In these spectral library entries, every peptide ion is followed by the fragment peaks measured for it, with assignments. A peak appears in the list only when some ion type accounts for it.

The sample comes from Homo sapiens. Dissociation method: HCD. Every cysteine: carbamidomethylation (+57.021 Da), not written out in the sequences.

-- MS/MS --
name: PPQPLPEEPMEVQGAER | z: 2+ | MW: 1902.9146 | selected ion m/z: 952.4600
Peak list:
mz:158.0923 ab:4 y1-17
mz:175.1189 ab:17 y1
mz:195.1127 ab:5 b2
mz:198.1243 ab:4 int(PQ-28)
mz:211.1432 ab:3 int(PL)
mz:226.1187 ab:40 int(PQ)
mz:227.1008 ab:10 int(PE)
mz:295.1765 ab:5 a3
mz:305.1614 ab:33 b3-18
mz:323.1715 ab:82 b3
mz:339.2021 ab:7 int(QPL)
mz:356.1455 ab:13 int(PEE)
mz:375.1994 ab:3 y3
mz:420.2222 ab:6 b4
mz:432.2207 ab:3 y4
mz:436.2530 ab:12 int(PQPL)
mz:505.3155 ab:26 a5
mz:533.3081 ab:43 b5
mz:659.3456 ab:15 y6
mz:686.3134 ab:44 y12(2+)
mz:791.3822 ab:26 y14(2+)
mz:846.4015 ab:33 y15-18(2+)
mz:855.4146 ab:12 y15(2+)
mz:903.9399 ab:19 y16(2+)
mz:943.4644 ab:7 prec-18(2+)
mz:1016.4835 ab:67 y9
mz:1145.5294 ab:18 y10
mz:1245.5814 ab:4 b11
mz:1274.5656 ab:4 y11
mz:1371.6251 ab:100 y12
mz:1484.6959 ab:4 y13
mz:1581.7590 ab:69 y14
How sure: very high